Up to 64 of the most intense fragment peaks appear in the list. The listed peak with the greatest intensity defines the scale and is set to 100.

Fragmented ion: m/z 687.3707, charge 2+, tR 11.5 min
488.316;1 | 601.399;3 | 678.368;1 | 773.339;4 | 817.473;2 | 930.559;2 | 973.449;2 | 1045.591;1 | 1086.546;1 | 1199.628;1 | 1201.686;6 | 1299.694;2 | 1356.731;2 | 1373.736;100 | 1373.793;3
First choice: (cam)-DRDLTDISLLR, probability 0.70; or D(cam)RDLTDISLLR, probability 0.15
Same sequence; the site is what is uncertain.
Protein match: Leucine-rich repeat-containing protein 23 (Lrrc23, O35125)
Species: Mus musculus
Explained peaks, taking the likeliest candidate:
y4+ 488.316
y5+ +I 601.399
y7+ +TD 817.473
y8+ +L 930.559
y9+ +D 1045.591
y10+ +R 1201.686
b6+ 773.339
b8+ +IS 973.449
b9+ +L 1086.546
b10+ +L 1199.628
precursor-H2O++ 678.368
precursor+ 1373.736

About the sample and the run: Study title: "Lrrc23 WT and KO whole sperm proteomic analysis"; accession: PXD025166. The sample under study is from Mus musculus. Sample details: material: sperm; genotype: wild type; extract: urea lysate, trypsin digest. Digest: trypsin. The mass spectrometer used for acquisition was timsTOF Pro.